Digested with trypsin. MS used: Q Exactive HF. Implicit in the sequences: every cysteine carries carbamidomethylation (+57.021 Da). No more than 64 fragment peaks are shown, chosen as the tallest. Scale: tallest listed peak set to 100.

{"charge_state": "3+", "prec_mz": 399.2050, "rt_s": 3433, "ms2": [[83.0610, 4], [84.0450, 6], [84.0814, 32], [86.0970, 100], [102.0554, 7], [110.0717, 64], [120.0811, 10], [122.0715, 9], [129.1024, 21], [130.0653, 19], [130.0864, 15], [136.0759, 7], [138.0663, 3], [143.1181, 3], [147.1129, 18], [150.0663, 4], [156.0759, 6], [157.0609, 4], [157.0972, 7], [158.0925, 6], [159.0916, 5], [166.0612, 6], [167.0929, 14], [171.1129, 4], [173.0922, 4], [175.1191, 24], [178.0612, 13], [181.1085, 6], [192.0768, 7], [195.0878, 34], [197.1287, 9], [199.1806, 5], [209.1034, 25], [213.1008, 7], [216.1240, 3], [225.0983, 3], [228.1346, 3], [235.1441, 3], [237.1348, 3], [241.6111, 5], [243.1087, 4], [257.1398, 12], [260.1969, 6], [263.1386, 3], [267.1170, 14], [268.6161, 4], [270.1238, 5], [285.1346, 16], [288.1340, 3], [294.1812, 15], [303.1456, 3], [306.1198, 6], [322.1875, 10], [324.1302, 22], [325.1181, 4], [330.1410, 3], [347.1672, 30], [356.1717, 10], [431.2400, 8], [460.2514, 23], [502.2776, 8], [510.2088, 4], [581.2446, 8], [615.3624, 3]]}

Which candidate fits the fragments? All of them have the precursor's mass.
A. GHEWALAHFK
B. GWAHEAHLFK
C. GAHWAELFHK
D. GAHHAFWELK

Answer: A, GHEWALAHFK. Match counts for b and y ions: 10 for A, 4 for B, 3 for C and 2 for D.

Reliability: very strong
Matched peaks:
E-H2O immonium 84.05
K-NH3 immonium 84.08
L/I immonium 86.10
E immonium 102.06
H immonium 110.07
F immonium 120.08
y1-H2O 129.10
y1-NH3 130.09
y1 147.11
W immonium 159.09
a2 167.09
int AH-CO 181.11
b2 195.09
int AH 209.10
y3 2+ 216.12
int HF-CO 257.14
int HF 285.13
y2 294.18
b3-H2O 306.12
int LAH 322.19
b3 324.13
int AHF 356.17
y3 431.24
y4 502.28
b4 510.21
b5 581.24
y5 615.36